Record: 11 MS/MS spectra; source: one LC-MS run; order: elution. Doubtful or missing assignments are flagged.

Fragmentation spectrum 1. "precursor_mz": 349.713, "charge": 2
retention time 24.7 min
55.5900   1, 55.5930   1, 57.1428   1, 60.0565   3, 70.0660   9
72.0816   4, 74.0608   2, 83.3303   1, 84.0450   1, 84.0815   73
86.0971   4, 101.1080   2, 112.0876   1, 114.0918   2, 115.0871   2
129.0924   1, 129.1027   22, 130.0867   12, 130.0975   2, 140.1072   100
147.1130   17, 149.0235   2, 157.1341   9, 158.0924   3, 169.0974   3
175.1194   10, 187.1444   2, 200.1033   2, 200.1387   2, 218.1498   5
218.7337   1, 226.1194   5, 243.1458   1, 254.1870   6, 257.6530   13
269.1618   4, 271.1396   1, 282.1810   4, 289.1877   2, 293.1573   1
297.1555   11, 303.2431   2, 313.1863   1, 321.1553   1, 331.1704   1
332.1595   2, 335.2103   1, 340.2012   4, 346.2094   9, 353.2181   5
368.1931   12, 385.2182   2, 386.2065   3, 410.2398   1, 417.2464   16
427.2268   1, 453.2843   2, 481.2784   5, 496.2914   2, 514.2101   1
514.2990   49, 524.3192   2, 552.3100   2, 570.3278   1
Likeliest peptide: K(prop)PAGAAK
Confidence in the match: tentative, 55%
Other contenders: (prop)-KPAGAAK (speculative, 35%)
Neutral mass: 697.411 Da
Peaks accounted for, assuming the first: 147.1130 is y1+ +K, 218.1498 is y2+ +A, 289.1877 is y3+ +A, 346.2094 is y4+ +G, 417.2464 is y5+ +A, 514.2990 is y6+ +P, 257.6530 is y6++, 282.1810 is b2+ +K(prop)P, 353.2181 is b3+ +A, 410.2398 is b4+ +G, 481.2784 is b5+ +A, 552.3100 is b6+ +A, 129.1027 is y1-H2O+, 130.0867 is y1-NH3+, 200.1387 is y2-H2O+, 335.2103 is b3-H2O+, 157.1341 is a1+, 254.1870 is a2+, 453.2843 is a5+, 524.3192 is a6+, 200.1033 is AGA internal, 226.1194 is PAG internal, 271.1396 is AGAA internal, 297.1555 is PAGA internal, 368.1931 is PAGAA internal, 70.0660 is immonium P, 84.0815 is immonium K-NH3, 101.1080 is immonium K

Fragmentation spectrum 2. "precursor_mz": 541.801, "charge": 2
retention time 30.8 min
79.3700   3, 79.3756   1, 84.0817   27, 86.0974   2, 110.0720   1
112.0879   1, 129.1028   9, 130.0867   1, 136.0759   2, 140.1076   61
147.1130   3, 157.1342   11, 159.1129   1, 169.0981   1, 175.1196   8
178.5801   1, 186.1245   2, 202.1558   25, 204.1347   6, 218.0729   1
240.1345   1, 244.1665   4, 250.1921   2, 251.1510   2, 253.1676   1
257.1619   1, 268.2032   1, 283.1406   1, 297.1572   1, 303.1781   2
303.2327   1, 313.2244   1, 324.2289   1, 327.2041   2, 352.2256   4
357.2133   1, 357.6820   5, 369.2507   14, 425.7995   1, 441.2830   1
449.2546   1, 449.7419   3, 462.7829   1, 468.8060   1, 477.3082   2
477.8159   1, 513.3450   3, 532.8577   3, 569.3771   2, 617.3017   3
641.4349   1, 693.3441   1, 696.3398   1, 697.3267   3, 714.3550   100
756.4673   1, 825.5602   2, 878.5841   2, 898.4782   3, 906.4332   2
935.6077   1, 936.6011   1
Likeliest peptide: K(prop)K(prop)PGQEGAR
Confidence in the match: good, 90%
Mods: propionylation on K1 and propionylation on K2
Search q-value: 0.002
Protein: Small ribosomal subunit protein uS9m (MRPS9, P82933)
Neutral mass: 1081.587 Da
Stretches of unproven order: G4-E6, G7-A8
Peaks accounted for: 175.1196 is y1+ +R, 303.1781 is y3+ +GA, 617.3017 is y6+ +GQE, 714.3550 is y7+ +P, 357.6820 is y7++, 898.4782 is y8+ +K(prop), 449.7419 is y8++, 369.2507 is b2+ +K(prop)K(prop), 696.3398 is y7-H2O+, 697.3267 is y7-NH3+, 352.2256 is b2-NH3+, 157.1342 is a1+, 283.1406 is PGQ internal, 112.0879 is immonium R-NH3

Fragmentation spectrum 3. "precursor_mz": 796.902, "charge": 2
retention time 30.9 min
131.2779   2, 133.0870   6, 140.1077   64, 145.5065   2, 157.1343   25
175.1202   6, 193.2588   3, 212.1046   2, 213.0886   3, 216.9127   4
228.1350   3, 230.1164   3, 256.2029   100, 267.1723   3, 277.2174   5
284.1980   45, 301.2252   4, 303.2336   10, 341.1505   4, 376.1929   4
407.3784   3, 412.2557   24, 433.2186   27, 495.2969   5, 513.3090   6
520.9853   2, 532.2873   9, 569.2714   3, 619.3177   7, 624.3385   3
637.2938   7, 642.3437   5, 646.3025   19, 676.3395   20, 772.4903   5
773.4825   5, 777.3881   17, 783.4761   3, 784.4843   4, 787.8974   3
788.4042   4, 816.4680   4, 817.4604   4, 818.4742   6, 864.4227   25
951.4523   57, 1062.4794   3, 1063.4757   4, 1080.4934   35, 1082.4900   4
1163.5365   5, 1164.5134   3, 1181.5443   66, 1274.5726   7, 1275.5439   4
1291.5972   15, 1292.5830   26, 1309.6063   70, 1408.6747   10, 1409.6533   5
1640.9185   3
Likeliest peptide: K(prop)VQTESSTGSVGSNR
Confidence in the match: good, 90%
Mods: propionylation on K1
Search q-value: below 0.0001
Protein: Protein pelota homolog (PELO, Q9BRX2)
Neutral mass: 1591.789 Da
Stretches of unproven order: S13-N14
Peaks accounted for: 175.1202 is y1+ +R, 376.1929 is y3+ +SN, 433.2186 is y4+ +G, 532.2873 is y5+ +V, 619.3177 is y6+ +S, 676.3395 is y7+ +G, 777.3881 is y8+ +T, 864.4227 is y9+ +S, 951.4523 is y10+ +S, 1080.4934 is y11+ +E, 1181.5443 is y12+ +T, 1309.6063 is y13+ +Q, 1408.6747 is y14+ +V, 284.1980 is b2+ +K(prop)V, 412.2557 is b3+ +Q, 513.3090 is b4+ +T, 642.3437 is b5+ +E, 1062.4794 is y11-H2O+, 1063.4757 is y11-NH3+, 1163.5365 is y12-H2O+, 1164.5134 is y12-NH3+, 1291.5972 is y13-H2O+, 1292.5830 is y13-NH3+, 646.3025 is y13-H2O++, 267.1723 is b2-NH3+, 495.2969 is b4-H2O+, 624.3385 is b5-H2O+, 157.1343 is a1+, 256.2029 is a2+, 787.8974 is precursor-H2O++, 212.1046 is QT-H2O internal, 228.1350 is VQ internal, 230.1164 is QT internal, 788.4042 is precursor-H2O++ 13C

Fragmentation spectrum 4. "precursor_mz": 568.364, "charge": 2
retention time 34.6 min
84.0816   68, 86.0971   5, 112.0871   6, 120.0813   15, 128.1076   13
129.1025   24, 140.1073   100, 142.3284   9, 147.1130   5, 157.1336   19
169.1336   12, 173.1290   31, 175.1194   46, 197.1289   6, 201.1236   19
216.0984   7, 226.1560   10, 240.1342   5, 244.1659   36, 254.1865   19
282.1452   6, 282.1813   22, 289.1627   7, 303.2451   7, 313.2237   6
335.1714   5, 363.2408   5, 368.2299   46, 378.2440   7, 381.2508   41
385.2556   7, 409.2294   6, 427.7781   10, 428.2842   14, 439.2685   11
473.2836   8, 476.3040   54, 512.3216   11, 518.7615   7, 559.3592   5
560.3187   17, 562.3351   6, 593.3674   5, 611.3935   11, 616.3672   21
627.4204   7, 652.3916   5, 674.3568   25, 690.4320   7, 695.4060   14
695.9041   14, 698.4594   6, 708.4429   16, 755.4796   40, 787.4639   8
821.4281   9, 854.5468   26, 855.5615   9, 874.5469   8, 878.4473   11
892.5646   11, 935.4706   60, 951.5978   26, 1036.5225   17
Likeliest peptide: K(prop)PVGAAKK(prop)PK
Confidence in the match: fair, 80%
Other contenders: (prop)-KPVGAAKK(prop)PK (speculative, 5%)
Protein: Histone H1.2 (H1-2, P16403)
Neutral mass: 1134.713 Da
Peaks accounted for, assuming the first: 147.1130 is y1+ +K, 244.1659 is y2+ +P, 428.2842 is y3+ +K(prop), 627.4204 is y5+ +AK, 698.4594 is y6+ +A, 755.4796 is y7+ +G, 378.2440 is y7++, 854.5468 is y8+ +V, 427.7781 is y8++, 951.5978 is y9+ +P, 476.3040 is y9++, 282.1813 is b2+ +K(prop)P, 381.2508 is b3+ +V, 708.4429 is b7+, 892.5646 is b8+ +K(prop), 129.1025 is y1-H2O+, 226.1560 is y2-H2O+, 363.2408 is b3-H2O+, 562.3351 is b6-H2O+, 690.4320 is b7-H2O+, 874.5469 is b8-H2O+, 157.1336 is a1+, 254.1865 is a2+, 559.3592 is precursor-H2O++, 84.0816 is immonium K-NH3

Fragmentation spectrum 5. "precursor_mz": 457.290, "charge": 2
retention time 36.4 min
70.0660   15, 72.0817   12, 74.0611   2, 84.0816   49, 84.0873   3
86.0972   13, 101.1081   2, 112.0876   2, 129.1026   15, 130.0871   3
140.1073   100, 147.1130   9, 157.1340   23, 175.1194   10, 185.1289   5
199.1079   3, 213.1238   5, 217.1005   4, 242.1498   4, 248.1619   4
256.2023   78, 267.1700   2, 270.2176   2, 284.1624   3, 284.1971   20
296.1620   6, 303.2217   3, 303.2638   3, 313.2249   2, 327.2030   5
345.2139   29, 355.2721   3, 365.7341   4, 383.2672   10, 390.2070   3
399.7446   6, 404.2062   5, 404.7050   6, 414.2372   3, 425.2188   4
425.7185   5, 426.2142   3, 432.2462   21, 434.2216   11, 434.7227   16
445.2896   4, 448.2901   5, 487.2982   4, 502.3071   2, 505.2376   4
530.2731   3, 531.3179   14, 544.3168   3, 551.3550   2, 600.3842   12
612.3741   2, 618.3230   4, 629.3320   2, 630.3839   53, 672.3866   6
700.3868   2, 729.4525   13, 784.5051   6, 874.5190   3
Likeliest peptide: K(prop)VVVSPTK
Confidence in the match: good, 85%
Mods: propionylation on K1
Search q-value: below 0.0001
Protein: Nucleolin (NCL, P19338)
Neutral mass: 912.565 Da
Stretches of unproven order: none
Peaks accounted for: 147.1130 is y1+ +K, 248.1619 is y2+ +T, 345.2139 is y3+ +P, 432.2462 is y4+ +S, 531.3179 is y5+ +V, 630.3839 is y6+ +V, 729.4525 is y7+ +V, 284.1971 is b2+ +K(prop)V, 383.2672 is b3+ +V, 129.1026 is y1-H2O+, 130.0871 is y1-NH3+, 327.2030 is y3-H2O+, 414.2372 is y4-H2O+, 612.3741 is y6-H2O+, 267.1700 is b2-NH3+, 551.3550 is b5-H2O+, 157.1340 is a1+, 256.2023 is a2+, 355.2721 is a3+, 448.2901 is precursor-H2O++, 199.1079 is PT internal, 284.1624 is VSP internal, 70.0660 is immonium P, 72.0817 is immonium V, 74.0611 is immonium T, 84.0816 is immonium K-NH3, 101.1081 is immonium K

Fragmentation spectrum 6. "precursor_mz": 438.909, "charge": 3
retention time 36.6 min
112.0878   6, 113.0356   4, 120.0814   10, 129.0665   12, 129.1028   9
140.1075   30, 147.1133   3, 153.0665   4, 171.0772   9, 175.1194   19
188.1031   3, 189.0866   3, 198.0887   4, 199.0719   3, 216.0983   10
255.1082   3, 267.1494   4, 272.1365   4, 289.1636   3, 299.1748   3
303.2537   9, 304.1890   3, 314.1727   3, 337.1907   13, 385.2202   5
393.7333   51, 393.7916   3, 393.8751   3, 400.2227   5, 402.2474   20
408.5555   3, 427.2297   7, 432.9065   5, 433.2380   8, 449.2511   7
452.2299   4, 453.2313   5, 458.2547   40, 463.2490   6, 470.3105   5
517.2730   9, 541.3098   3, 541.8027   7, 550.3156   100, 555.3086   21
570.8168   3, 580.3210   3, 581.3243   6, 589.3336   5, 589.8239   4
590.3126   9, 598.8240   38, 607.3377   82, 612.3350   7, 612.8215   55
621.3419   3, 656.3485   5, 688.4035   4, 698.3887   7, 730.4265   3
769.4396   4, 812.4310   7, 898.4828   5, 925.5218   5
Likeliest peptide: TNK(prop)EIRDINR
Confidence in the match: good, 90%
Mods: propionylation on K3
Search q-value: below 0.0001
Protein: Annexin A1 (ANXA1, P04083)
Neutral mass: 1313.705 Da
Stretches of unproven order: none
Peaks accounted for: 175.1194 is y1+ +R, 289.1636 is y2+ +N, 402.2474 is y3+ +I, 517.2730 is y4+ +D, 337.1907 is y5++ +R, 393.7333 is y6++ +I, 458.2547 is y7++ +E, 550.3156 is y8++ +K(prop), 607.3377 is y9++ +N, 216.0983 is b2+ +TN, 400.2227 is b3+ +K(prop), 272.1365 is y2-NH3+, 385.2202 is y3-NH3+, 656.3485 is y5-NH3+, 769.4396 is y6-NH3+, 898.4828 is y7-NH3+, 449.2511 is y7-H2O++, 541.3098 is y8-H2O++, 541.8027 is y8-NH3++, 598.8240 is y9-NH3++, 198.0887 is b2-H2O+, 199.0719 is b2-NH3+, 188.1031 is a2+, 432.9065 is precursor-H2O+++, 433.2380 is precursor-NH3+++, 299.1748 is NK(prop) internal, 314.1727 is K(prop)E internal, 112.0878 is immonium R-NH3

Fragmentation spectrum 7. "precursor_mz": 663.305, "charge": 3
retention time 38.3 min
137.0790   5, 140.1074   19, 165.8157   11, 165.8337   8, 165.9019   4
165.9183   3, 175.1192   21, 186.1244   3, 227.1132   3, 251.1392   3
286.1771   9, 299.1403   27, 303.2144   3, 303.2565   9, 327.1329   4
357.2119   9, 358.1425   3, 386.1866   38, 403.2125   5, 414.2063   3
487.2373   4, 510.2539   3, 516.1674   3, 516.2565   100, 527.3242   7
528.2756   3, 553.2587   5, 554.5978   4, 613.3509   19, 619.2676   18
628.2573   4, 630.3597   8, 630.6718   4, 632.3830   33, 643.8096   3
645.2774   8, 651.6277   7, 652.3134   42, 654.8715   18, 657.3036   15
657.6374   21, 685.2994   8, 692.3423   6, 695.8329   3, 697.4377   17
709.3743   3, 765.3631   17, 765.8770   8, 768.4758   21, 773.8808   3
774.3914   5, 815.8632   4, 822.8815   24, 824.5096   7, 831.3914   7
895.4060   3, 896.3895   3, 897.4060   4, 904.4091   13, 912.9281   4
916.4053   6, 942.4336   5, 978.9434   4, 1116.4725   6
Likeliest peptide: YYDSRPGGYGYGYGR(me)SR
Confidence in the match: fair, 80%
Neutral mass: 1986.893 Da
Peaks accounted for: 175.1192 is y1+ +R, 709.3743 is y6+, 652.3134 is y12++, 773.8808 is y14++ +SR, 516.2565 is y14+++, 831.3914 is y15++ +D, 554.5978 is y15+++, 912.9281 is y16++ +Y, 327.1329 is b2+ +YY, 685.2994 is b5+ +DSR, 896.3895 is b8+ +PGG, 1116.4725 is b10+ +YG, 692.3423 is y6-NH3+, 765.3631 is y14-NH3++, 822.8815 is y15-NH3++, 904.4091 is y16-NH3++, 299.1403 is a2+, 657.3036 is precursor-H2O+++, 657.6374 is precursor-NH3+++

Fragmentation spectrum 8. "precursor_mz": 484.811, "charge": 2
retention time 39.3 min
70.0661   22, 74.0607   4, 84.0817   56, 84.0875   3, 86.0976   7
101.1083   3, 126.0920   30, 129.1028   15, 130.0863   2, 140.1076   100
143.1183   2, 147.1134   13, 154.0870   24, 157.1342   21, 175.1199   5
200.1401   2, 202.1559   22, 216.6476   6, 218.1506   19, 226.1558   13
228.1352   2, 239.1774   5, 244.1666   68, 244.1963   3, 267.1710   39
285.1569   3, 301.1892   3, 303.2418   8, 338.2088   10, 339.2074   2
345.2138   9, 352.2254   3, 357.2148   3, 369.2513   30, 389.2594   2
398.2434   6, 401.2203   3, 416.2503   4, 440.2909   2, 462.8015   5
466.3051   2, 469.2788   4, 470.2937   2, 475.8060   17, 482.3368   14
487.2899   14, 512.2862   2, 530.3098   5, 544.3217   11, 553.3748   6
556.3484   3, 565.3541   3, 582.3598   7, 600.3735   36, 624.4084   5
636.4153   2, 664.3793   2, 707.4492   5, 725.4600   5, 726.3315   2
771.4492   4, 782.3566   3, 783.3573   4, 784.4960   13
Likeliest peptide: K(prop)K(prop)LAATPK
Confidence in the match: good, 85%
Other contenders: (prop)-KK(prop)LAATPK (speculative, 5%)
Mods: propionylation on K1 and propionylation on K2
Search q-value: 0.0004
Protein: Histone H1.0 (H1-0, P07305)
Neutral mass: 967.607 Da
Stretches of unproven order: none
Peaks accounted for, assuming the first: 147.1134 is y1+ +K, 244.1666 is y2+ +P, 345.2138 is y3+ +T, 416.2503 is y4+ +A, 487.2899 is y5+ +A, 600.3735 is y6+ +L, 784.4960 is y7+ +K(prop), 369.2513 is b2+ +K(prop)K(prop), 482.3368 is b3+ +L, 553.3748 is b4+ +A, 624.4084 is b5+ +A, 725.4600 is b6+ +T, 129.1028 is y1-H2O+, 130.0863 is y1-NH3+, 226.1558 is y2-H2O+, 398.2434 is y4-H2O+, 469.2788 is y5-H2O+, 582.3598 is y6-H2O+, 352.2254 is b2-NH3+, 707.4492 is b6-H2O+, 157.1342 is a1+, 475.8060 is precursor-H2O++, 357.2148 is LAAT internal, 440.2909 is K(prop)LAA internal, 70.0661 is immonium P, 74.0607 is immonium T, 84.0817 is immonium K-NH3, 86.0976 is immonium L/I, 101.1083 is immonium K

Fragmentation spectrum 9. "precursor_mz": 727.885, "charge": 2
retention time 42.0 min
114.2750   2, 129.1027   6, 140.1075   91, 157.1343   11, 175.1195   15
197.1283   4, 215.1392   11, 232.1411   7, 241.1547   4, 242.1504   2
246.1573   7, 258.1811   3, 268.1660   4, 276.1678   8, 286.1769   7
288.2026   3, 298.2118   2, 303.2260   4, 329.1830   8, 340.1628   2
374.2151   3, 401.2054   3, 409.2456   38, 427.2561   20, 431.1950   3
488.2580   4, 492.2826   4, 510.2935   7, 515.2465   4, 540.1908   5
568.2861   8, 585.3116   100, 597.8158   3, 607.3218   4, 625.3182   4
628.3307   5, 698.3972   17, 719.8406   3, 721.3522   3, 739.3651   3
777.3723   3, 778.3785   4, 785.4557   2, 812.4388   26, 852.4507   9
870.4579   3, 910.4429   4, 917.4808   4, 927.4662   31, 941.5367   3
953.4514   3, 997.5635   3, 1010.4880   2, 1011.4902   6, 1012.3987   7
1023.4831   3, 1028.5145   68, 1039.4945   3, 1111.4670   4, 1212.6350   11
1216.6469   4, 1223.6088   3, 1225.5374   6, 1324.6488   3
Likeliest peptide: ELK(prop)TDNLPNQAR
Confidence in the match: good, 90%
Mods: propionylation on K3
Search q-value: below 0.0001
Protein: Polypyrimidine tract-binding protein 3 (PTBP3, O95758)
Neutral mass: 1453.755 Da
Stretches of unproven order: E1-L2
Peaks accounted for: 175.1195 is y1+ +R, 246.1573 is y2+ +A, 374.2151 is y3+ +Q, 488.2580 is y4+ +N, 585.3116 is y5+ +P, 698.3972 is y6+ +L, 812.4388 is y7+ +N, 927.4662 is y8+ +D, 1028.5145 is y9+ +T, 1212.6350 is y10+ +K(prop), 427.2561 is b3+ +ELK(prop), 870.4579 is b7+, 568.2861 is y5-NH3+, 910.4429 is y8-NH3+, 1011.4902 is y9-NH3+, 597.8158 is y10-H2O++, 409.2456 is b3-H2O+, 510.2935 is b4-H2O+, 625.3182 is b5-H2O+, 739.3651 is b6-H2O+, 852.4507 is b7-H2O+, 215.1392 is a2+, 258.1811 is K(prop)T-CO internal, 268.1660 is K(prop)T-H2O internal, 286.1769 is K(prop)T internal, 298.2118 is LK(prop) internal, 340.1628 is PNQ internal, 401.2054 is K(prop)TD internal, 515.2465 is K(prop)TDN internal

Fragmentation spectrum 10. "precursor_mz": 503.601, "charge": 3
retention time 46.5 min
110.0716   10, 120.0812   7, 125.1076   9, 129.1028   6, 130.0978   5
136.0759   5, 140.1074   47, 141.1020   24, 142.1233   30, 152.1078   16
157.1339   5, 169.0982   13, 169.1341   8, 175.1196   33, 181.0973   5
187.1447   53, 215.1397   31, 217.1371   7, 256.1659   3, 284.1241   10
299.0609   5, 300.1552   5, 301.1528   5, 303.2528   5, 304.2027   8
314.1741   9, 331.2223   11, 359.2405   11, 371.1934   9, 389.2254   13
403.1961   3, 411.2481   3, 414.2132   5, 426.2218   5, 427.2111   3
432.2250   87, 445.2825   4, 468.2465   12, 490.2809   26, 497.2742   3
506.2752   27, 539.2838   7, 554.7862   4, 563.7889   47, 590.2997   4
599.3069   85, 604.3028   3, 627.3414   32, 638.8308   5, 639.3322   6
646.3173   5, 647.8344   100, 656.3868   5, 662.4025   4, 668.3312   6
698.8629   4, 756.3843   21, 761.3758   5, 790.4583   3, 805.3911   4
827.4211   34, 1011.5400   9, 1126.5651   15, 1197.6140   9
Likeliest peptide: LTPADK(prop)AEHMK(prop)R
Confidence in the match: good, 90%
Mods: propionylation on K6 and propionylation on K11
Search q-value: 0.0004
Protein: Lipid droplet-regulating VLDL assembly factor AUP1 (AUP1, Q9Y679)
Neutral mass: 1507.781 Da
Stretches of unproven order: L1-T2
Peaks accounted for: 175.1196 is y1+ +R, 359.2405 is y2+ +K(prop), 490.2809 is y3+ +M, 627.3414 is y4+ +H, 314.1741 is y4++, 756.3843 is y5+ +E, 827.4211 is y6+ +A, 414.2132 is y6++, 1011.5400 is y7+ +K(prop), 506.2752 is y7++, 1126.5651 is y8+ +D, 563.7889 is y8++, 1197.6140 is y9+ +A, 599.3069 is y9++, 647.8344 is y10++ +P, 432.2250 is y10+++, 215.1397 is b2+ +LT, 497.2742 is y7-H2O++, 554.7862 is y8-H2O++, 590.2997 is y9-H2O++, 638.8308 is y10-H2O++, 187.1447 is a2+, 141.1020 is PA-CO internal, 169.0982 is PA internal, 256.1659 is K(prop)A internal, 284.1241 is PAD internal, 300.1552 is DK(prop) internal, 371.1934 is ADK(prop) internal, 468.2465 is PADK(prop) internal, 539.2838 is PADK(prop)A internal, 668.3312 is PADK(prop)AE internal, 110.0716 is immonium H, 639.3322 is y10-H2O++ 13C

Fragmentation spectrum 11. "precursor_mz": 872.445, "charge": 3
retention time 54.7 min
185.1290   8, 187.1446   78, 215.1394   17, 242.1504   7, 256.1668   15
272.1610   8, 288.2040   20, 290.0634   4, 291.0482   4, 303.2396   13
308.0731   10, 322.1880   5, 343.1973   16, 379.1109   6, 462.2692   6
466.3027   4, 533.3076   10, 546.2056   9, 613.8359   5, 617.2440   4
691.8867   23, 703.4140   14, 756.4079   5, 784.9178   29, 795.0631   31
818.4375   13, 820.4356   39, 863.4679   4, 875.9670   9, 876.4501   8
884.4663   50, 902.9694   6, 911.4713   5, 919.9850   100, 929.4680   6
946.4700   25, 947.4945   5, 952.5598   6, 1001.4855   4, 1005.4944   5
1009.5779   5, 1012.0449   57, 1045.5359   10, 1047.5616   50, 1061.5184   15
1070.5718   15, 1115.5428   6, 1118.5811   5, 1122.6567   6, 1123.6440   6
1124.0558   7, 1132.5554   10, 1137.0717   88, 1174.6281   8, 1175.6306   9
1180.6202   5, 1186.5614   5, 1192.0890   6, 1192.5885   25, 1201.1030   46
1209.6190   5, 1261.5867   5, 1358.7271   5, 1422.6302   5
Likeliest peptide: no confident match
Neutral mass: 2614.313 Da

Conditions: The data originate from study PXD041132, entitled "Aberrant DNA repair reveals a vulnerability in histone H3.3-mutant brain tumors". The sample was sourced from Homo sapiens. The study asks how pediatric glioma histone H3.3 mutations (K27M, G34R, G34V) affect histone modifications alongside aberrant DNA repair. U2OS cells expressing SNAP-tagged wild-type or mutant H3.3 were extracted, and histone bands were profiled for post-translational modifications by label-free LC-MS/MS, with solvent blanks included. Experimental condition: strain: U2OS; material: cells (histone gel bands from total extract). Proteolytic enzyme: trypsin. Peptides were fragmented with HCD and the spectra were recorded on Q Exactive HF.